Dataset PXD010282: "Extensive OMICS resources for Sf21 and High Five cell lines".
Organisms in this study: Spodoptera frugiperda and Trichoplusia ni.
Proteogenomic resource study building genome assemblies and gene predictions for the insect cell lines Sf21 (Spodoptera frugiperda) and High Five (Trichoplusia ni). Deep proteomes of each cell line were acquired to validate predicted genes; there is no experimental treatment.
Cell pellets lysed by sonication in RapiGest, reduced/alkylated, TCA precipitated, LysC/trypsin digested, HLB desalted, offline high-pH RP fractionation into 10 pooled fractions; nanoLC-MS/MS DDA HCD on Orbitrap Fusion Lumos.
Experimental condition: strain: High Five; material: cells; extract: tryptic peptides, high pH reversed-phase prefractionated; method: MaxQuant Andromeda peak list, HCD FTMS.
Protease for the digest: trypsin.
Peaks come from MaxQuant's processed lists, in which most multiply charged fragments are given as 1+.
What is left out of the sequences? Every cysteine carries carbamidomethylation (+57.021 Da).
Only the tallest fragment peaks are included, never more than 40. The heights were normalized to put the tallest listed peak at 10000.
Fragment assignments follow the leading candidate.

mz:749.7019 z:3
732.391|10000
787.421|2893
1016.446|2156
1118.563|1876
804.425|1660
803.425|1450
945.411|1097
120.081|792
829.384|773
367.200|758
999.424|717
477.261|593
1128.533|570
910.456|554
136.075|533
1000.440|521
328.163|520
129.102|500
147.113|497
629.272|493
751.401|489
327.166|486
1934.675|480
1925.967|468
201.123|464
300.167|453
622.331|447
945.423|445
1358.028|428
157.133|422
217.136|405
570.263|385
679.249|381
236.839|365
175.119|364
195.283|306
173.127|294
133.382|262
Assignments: y(8) = 732.39 | b(10) = 1016.45 | y(12) = 1118.56 | y(9) = 803.43 | b(9) = 945.41 | b(10)-NH3 = 999.42 | y(5) = 477.26 | b(4) = 328.16 | y(1)-H2O = 129.10 | y(1) = 147.11 | APSA internal = 327.17 | LS internal = 201.12 | a(4) = 300.17 | b(6) = 570.26 | LS-CO internal = 173.13
Best match: AANAQNLDM[Oxidation]ALSDLAPSAATASK - 90%
Mods: oxidation on M9
Formula: C92H155N27O36S
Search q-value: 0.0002
Source protein: Nucleoprotein TPR (LOC113495827, A0A7E5VQQ7)
Precursor neutral mass: 2246.084 Da
Residues whose order the peaks leave open: A1-A4, Q5-N6, L7-M9, S12-L14, P16-A18, A19-S22